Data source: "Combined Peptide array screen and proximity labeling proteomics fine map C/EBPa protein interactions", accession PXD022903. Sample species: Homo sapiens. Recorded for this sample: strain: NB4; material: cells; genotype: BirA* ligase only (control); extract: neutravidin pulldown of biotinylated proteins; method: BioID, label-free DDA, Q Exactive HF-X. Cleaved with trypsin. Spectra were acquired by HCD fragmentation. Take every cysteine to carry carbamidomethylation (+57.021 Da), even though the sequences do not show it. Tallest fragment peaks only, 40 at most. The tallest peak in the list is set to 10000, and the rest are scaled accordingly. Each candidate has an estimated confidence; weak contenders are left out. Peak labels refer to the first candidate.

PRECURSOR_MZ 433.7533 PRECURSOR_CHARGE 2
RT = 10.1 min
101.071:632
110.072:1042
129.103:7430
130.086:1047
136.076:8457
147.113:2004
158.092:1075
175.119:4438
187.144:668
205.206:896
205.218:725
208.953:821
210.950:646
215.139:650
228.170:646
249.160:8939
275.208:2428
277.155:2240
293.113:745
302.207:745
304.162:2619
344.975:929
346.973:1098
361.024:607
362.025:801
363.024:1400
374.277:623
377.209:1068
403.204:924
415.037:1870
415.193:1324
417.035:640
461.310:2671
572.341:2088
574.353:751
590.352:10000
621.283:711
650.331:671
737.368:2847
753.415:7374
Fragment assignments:
ion	m/z
y1 +K	147.113
y2 +K	275.208
y3 +V	374.277
y4 +S	461.310
y5 +E	590.352
y6 +Y	753.415
y6++	377.209
b2 +LY	277.155
y1-H2O	129.103
y1-NH3	130.086
y5-H2O	572.341
a2	249.160
int VK	228.170
int YE	293.113
Y immonium	136.076
Proposed sequence: LYESVKK
Assignment confidence: confident
Modified residues: none
Monoisotopic mass: 865.4909 Da
Mass error: +1.3 ppm
Backbone bonds with an ion: 6 of 6
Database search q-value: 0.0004
Protein match: Proliferation marker protein Ki-67 (MKI67, P46013)
Position in protein: 240-246
Taxon: Homo sapiens